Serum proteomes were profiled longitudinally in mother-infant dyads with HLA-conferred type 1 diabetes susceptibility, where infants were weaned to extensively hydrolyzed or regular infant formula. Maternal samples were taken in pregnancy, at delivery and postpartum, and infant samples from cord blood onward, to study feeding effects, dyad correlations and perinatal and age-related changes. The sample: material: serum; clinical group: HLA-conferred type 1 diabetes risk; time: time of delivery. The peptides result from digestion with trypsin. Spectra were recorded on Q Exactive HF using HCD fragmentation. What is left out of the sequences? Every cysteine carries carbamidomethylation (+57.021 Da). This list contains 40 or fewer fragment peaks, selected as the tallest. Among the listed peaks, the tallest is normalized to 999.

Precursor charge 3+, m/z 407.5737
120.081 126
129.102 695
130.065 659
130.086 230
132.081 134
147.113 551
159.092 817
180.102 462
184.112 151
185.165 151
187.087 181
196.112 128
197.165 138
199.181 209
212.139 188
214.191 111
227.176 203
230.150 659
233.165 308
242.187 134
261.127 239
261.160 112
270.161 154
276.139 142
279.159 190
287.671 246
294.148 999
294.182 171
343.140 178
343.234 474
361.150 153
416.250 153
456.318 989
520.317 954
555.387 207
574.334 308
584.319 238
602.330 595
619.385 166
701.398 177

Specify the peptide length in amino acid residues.
Length: 10 residues.

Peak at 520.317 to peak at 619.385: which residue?
The spacing comes out at 99.068. That corresponds to valine (V), residue mass 99.068.

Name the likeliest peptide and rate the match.
1. KLSSWVLLM[+15.9949]K 99%

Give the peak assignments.
129.102 is y_1-H2O, 130.086 is y_1-NH3, 147.113 is y_1, 159.092 is imm W, 214.191 is a_2, 230.150 is y_2-CH4SO, 242.187 is b_2, 276.139 is y_2-H2O, 294.148 is y_2, 343.140 is int SSW-H2O, 343.234 is y_3-CH4SO, 361.150 is int SSW, 416.250 is b_4, 456.318 is y_4-CH4SO, 520.317 is y_4, 555.387 is y_5-CH4SO, 574.334 is a_5, 584.319 is b_5-H2O, 602.330 is b_5, 619.385 is y_5, 701.398 is b_6